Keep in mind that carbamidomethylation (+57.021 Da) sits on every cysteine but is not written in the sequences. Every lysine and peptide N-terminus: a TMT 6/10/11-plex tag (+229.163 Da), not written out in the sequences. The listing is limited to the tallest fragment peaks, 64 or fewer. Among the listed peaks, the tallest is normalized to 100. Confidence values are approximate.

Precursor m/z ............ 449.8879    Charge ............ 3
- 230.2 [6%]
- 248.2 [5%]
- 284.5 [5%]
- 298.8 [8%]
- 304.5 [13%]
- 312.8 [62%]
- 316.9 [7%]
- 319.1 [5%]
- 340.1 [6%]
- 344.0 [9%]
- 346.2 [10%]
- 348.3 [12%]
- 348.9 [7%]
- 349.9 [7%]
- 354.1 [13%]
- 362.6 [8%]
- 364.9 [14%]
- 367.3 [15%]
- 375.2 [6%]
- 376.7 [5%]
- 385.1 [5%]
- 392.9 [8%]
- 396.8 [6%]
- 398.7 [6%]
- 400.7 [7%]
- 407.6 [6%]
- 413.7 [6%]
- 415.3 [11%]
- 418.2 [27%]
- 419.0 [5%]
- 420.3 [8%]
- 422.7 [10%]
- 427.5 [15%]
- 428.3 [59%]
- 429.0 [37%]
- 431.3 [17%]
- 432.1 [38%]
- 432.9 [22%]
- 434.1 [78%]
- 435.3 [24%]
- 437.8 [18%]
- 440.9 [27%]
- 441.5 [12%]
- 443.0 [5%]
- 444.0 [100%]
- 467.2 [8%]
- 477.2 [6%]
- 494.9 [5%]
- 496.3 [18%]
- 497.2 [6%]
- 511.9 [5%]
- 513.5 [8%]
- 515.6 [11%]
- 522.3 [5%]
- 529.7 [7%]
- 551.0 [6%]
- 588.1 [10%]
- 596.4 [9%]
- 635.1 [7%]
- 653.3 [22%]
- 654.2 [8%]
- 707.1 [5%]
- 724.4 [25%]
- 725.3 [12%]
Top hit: HEQAGEYER (99%)
Mods: only the fixed ones | Elemental formula: C54[13C]4H87N16[15N]O20 | Monoisotopic mass: 1346.6418 Da | Error: +0.1 ppm | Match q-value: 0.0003 | Protein's organism: Paratrimastix pyriformis
Peak annotations:
- 230.2 [6%] "?"
- 248.2 [5%] "?"
- 284.5 [5%] "?"
- 298.8 [8%] "y4++"
- 304.5 [13%] "?"
- 312.8 [62%] "b3++"
- 316.9 [7%] "?"
- 319.1 [5%] "?"
- 340.1 [6%] "?"
- 344.0 [9%] "?"
- 346.2 [10%] "?"
- 348.3 [12%] "b4++"
- 348.9 [7%] "?"
- 349.9 [7%] "?"
- 354.1 [13%] "?"
- 362.6 [8%] "?"
- 364.9 [14%] "?"
- 367.3 [15%] "b1"
- 375.2 [6%] "?"
- 376.7 [5%] "b5++"
- 385.1 [5%] "?"
- 392.9 [8%] "?"
- 396.8 [6%] "?"
- 398.7 [6%] "?"
- 400.7 [7%] "?"
- 407.6 [6%] "?"
- 413.7 [6%] "?"
- 415.3 [11%] "?"
- 418.2 [27%] "?"
- 419.0 [5%] "?"
- 420.3 [8%] "?"
- 422.7 [10%] "?"
- 427.5 [15%] "?"
- 428.3 [59%] "?"
- 429.0 [37%] "?"
- 431.3 [17%] "?"
- 432.1 [38%] "?"
- 432.9 [22%] "?"
- 434.1 [78%] "?"
- 435.3 [24%] "?"
- 437.8 [18%] "?"
- 440.9 [27%] "?"
- 441.5 [12%] "b6++"
- 443.0 [5%] "?"
- 444.0 [100%] "p-H2O+++"
- 467.2 [8%] "y3"
- 477.2 [6%] "?"
- 494.9 [5%] "?"
- 496.3 [18%] "b2"
- 497.2 [6%] "b2 M+1"
- 511.9 [5%] "?"
- 513.5 [8%] "?"
- 515.6 [11%] "?"
- 522.3 [5%] "?"
- 529.7 [7%] "?"
- 551.0 [6%] "?"
- 588.1 [10%] "?"
- 596.4 [9%] "y4 or a3"
- 635.1 [7%] "?"
- 653.3 [22%] "y5"
- 654.2 [8%] "y5 M+1"
- 707.1 [5%] "?"
- 724.4 [25%] "y6"
- 725.3 [12%] "y6 M+1"

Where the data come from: This sample is of Paratrimastix pyriformis origin. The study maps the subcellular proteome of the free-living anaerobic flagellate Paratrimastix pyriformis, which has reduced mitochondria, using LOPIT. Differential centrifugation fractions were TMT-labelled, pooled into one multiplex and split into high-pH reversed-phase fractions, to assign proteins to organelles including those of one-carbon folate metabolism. Recorded for this sample: material: cells; tmt channels: differential centrifugation subcellular fractions (LOPIT). Proteolysis: trypsin. Acquisition details: instrument Orbitrap Fusion, fragmentation CID. Fragment masses are of low resolution, good to about 0.5 m/z.